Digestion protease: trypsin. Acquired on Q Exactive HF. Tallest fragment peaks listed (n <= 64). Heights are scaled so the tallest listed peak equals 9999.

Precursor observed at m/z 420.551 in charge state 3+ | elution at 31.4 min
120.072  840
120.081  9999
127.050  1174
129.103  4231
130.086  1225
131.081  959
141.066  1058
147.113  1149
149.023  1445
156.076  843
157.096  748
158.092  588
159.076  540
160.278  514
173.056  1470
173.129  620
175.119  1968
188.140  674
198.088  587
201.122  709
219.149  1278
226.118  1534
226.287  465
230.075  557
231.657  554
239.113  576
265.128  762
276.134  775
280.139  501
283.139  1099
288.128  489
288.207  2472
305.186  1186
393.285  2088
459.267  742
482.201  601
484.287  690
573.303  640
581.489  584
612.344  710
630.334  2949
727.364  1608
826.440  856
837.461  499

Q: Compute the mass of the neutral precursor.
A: It is 1258.631 Da, since (m/z − 1.00728) × 3 gives that value.

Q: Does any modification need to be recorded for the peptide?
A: Nope.

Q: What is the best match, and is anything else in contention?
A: GTGAFVDQHTVK (99%)

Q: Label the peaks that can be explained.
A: 120.081 = imm(F), 129.103 = y1-H2O+, 130.086 = y1-NH3+, 131.081 = a2+, 141.066 = b2-H2O+, 147.113 = y1+, 159.076 = b2+, 198.088 = b3-H2O+, 276.134 = internal GAF, 482.201 = internal DQHT, 484.287 = y4+, 612.344 = y5+, 826.440 = y7+

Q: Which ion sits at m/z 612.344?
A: It is y5+ at m/z 612.344: the last 5 residues (QHTVK), charge 1+.

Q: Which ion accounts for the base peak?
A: It is imm(F) at m/z 120.081: the immonium ion of phenylalanine.

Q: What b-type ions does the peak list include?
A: b2.

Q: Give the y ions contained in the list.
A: y1, y4, y5 and y7.